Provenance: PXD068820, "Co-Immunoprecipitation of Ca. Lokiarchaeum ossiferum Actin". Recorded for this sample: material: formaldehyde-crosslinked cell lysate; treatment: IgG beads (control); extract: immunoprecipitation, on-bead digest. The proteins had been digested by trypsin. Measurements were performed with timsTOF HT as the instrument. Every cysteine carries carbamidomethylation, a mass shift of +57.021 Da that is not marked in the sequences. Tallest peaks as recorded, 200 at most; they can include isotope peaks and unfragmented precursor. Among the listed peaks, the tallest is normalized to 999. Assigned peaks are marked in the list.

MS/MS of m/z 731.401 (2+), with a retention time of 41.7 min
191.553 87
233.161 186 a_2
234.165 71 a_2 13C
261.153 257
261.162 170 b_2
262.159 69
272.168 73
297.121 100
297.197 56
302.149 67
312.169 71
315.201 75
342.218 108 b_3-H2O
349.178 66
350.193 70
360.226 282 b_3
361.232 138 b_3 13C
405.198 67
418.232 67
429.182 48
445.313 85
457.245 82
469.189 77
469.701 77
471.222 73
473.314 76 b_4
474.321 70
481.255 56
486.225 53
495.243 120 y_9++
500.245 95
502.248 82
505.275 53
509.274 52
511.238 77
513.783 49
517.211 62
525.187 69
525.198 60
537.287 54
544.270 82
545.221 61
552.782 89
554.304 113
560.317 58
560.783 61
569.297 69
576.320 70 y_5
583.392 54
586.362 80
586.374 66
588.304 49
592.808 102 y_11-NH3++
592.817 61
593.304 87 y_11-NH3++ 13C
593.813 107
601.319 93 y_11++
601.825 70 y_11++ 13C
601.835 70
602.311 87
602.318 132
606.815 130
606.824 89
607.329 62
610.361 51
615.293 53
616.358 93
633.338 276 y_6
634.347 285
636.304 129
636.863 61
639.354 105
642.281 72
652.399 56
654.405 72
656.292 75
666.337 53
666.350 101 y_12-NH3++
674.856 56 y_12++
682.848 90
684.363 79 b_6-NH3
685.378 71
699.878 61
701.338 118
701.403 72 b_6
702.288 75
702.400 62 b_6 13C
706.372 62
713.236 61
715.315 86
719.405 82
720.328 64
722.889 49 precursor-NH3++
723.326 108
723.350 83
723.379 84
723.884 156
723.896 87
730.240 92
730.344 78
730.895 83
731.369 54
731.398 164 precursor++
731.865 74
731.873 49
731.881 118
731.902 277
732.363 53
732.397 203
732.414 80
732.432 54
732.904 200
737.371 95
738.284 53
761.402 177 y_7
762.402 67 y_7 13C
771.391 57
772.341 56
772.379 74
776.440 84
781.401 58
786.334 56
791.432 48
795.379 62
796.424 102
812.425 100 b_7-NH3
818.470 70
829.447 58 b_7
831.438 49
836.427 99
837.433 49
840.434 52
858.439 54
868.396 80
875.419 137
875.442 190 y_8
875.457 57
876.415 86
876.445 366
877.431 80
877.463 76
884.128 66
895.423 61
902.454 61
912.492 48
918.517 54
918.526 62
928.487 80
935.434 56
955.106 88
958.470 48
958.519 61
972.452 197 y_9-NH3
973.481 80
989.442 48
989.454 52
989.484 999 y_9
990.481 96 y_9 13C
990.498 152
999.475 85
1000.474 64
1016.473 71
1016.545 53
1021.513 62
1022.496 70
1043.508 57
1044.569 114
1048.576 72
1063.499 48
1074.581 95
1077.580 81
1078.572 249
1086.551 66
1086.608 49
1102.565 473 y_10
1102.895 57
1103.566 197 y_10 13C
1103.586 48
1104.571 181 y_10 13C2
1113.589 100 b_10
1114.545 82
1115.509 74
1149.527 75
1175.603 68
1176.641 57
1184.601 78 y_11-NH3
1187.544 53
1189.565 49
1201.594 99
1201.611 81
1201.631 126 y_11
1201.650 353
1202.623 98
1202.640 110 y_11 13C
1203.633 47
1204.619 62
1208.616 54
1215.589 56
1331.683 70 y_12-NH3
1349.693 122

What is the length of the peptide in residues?
The peptide has 13 residues.

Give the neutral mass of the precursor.
It is 1460.787 Da, since (m/z − 1.00728) × 2 gives that value.

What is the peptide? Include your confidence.
IFVLNNQGQVMAK [very strong]

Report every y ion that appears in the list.
y5, y6, y7, y8, y9, y10, y11 and y12.

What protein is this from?
Uncharacterized protein (NEF87_002143, A0ABY6HR91), residues 137 to 149.

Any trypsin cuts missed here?
No site was missed.